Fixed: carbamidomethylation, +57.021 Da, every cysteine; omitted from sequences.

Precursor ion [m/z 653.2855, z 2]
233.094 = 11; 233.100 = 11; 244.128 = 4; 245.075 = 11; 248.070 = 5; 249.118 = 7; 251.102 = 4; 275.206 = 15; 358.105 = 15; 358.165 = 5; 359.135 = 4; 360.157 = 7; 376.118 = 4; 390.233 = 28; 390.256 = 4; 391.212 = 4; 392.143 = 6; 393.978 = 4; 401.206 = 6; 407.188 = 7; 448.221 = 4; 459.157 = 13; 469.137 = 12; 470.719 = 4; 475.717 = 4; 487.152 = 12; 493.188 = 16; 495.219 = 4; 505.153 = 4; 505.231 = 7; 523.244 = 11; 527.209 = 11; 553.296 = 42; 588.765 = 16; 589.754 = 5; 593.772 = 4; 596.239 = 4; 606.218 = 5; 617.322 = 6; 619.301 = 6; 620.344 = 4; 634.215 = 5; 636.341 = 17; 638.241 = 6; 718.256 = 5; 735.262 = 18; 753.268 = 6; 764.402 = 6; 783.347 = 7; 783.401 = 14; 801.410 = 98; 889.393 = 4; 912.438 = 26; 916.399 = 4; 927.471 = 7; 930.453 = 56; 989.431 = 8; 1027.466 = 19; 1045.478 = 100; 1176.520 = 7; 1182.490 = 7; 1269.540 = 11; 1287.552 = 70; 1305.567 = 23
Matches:
#1 EMDEFTYDKK (almost certain)
Mass error: -2.3 ppm
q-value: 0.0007
Observed mass: 1304.556 Da
Stretches of unproven order: F5-T6
Identified fragments: y2+ at 275.206, y3+ at 390.233, y4+ at 553.296, y6+ at 801.410, y6++ at 401.206, y7+ at 930.453, y8+ at 1045.478, y8++ at 523.244, y9+ at 1176.520, y9++ at 588.765, b3+ at 376.118, b4+ at 505.153, b6+ at 753.268, y6-H2O+ at 783.401, y7-H2O+ at 912.438, y8-H2O+ at 1027.466, b3-H2O+ at 358.105, b4-H2O+ at 487.152, b5-H2O+ at 634.215, b6-H2O+ at 735.262, a2+ at 233.094, p+ at 1305.567, int. DK at 244.128, int. DE at 245.075, int. DEF at 392.143, int. DEFT at 493.188, int. FTYD at 527.209

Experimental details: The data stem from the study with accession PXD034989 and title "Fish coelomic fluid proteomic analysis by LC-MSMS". Cleaved with trypsin. Instrument: timsTOF Pro.